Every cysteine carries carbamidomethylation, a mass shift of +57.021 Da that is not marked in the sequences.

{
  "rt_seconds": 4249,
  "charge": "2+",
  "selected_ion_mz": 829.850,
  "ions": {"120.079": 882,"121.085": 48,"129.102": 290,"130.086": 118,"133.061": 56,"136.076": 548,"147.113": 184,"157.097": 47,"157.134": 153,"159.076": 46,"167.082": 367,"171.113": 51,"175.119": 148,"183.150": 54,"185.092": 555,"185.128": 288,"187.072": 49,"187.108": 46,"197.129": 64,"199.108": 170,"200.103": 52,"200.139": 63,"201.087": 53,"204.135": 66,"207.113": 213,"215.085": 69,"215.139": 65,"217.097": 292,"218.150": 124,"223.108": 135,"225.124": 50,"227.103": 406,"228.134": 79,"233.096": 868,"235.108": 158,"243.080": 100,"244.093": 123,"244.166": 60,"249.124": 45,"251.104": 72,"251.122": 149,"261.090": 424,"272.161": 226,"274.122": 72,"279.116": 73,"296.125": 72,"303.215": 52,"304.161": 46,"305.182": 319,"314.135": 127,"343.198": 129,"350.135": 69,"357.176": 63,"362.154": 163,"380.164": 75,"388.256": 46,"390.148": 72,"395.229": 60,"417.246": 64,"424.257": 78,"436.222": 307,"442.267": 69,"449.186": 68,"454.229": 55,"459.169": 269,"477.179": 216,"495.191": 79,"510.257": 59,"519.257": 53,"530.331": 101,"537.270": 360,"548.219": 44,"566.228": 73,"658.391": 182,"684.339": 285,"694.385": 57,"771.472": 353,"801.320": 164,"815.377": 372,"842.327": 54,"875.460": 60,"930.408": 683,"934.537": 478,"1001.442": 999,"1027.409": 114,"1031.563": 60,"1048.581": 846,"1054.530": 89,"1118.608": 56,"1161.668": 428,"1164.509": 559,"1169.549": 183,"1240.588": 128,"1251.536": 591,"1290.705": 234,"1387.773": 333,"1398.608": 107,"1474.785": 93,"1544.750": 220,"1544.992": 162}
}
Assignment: EMFSYADMFTMSAK (confidence 99%)
Modifications: none | Molecular formula: C73H107N15O23S3 | Explained intensity: 52% | Bonds covered: 12 of 13 | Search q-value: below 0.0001 | From protein: Tryptophanase (tnaA, A0AAE6M6Z0) | Location: 244-257 | Measured neutral mass: 1657.685 Da | Order taken from the database: E1-M2
Matched peaks:
| m/z | ion |
|---|---|
| 1001.442 | y9 |
| 120.079 | Imm-F |
| 233.096 | a2 |
| 930.408 | y8 |
| 1251.536 | y11 |
| 1164.509 | y10 |
| 136.076 | Imm-Y |
| 261.090 | b2 |
| 815.377 | y7 |
| 537.270 | y5 |
| 305.182 | y3 |
| 436.222 | y4 |
| 217.097 | int(FS-H2O) |
| 129.102 | y1-H2O |
| 684.339 | y6 |
| 477.179 | b4-H2O |
| 207.113 | int(FS-CO) |
| 147.113 | y1 |
| 235.108 | int(FS) |
| 251.122 | int(MF-CO) |
| 223.108 | int(SY-CO) |
| 218.150 | y2 |
| 130.086 | y1-NH3 |
| 1398.608 | y12 |
| 243.080 | b2-H2O |
| 495.191 | b4 |
| 380.164 | a3 |
| 279.116 | int(MF) |
| 390.148 | b3-H2O |
| 251.104 | int(SY) |
| 350.135 | int(YAD) |
| 200.139 | y2-H2O |
| 519.257 | y5-H2O |
| 187.072 | int(AD) |
| 159.076 | int(SA) |
| 249.124 | int(FT) |
Likely co-fragmented peptide: IASPELNYLQLLER, charge 2, m/z 829.96; its peaks: y1 175.119, b2 185.128, b3 272.161, y2 304.161, y3 417.246, y4 530.331, y5 658.391, y6 771.472, y7 934.537, y8 1048.581, y9 1161.668, y10 1290.705, y12 1474.785

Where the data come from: Protease used: trypsin. Instrument | Q Exactive.